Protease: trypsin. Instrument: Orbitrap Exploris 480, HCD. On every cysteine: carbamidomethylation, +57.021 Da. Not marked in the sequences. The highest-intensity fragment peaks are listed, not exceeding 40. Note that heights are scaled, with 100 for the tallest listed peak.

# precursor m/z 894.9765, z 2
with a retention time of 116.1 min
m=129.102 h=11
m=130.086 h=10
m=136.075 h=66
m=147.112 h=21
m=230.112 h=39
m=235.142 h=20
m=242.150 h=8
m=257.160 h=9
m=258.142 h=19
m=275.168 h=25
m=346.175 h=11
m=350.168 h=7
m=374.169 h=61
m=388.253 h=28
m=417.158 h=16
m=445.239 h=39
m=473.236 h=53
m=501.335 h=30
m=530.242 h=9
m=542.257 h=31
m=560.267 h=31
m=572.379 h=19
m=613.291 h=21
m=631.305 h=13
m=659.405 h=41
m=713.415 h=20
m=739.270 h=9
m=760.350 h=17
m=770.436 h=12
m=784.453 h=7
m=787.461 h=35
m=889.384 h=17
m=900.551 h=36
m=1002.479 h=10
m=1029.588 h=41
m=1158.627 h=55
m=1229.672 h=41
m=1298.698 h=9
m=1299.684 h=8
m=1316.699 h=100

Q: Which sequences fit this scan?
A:
1. (pyro)-QVYVSAEELQSALLQK 90%
2. (pyro)-QVYVSAEEIQSALLQK 10%
These differ only by I and L, which have the same mass.

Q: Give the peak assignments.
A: y1 (147.112); y2 (275.168); y3 (388.253); y4 (501.335); y5 (572.379); y6 (659.405); y7 (787.461); y8 (900.551); y9 (1029.588); y10 (1158.627); y11 (1229.672); y12 (1316.699); b3 (374.169); b4 (473.236); b5 (560.267); b6 (631.305); b7 (760.350); b8 (889.384); b9 (1002.479); y1-H2O (129.102); y1-NH3 (130.086); y2-H2O (257.160); y2-NH3 (258.142); y7-NH3 (770.436); y12-H2O (1298.698); y12-NH3 (1299.684); b5-H2O (542.257); b6-H2O (613.291); a3 (346.175); a4 (445.239); int(LQ) (242.150); int(YVS) (350.168); int(SAEE) (417.158); Imm-Y (136.075)

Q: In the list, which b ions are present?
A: b3, b4, b5, b6, b7, b8 and b9.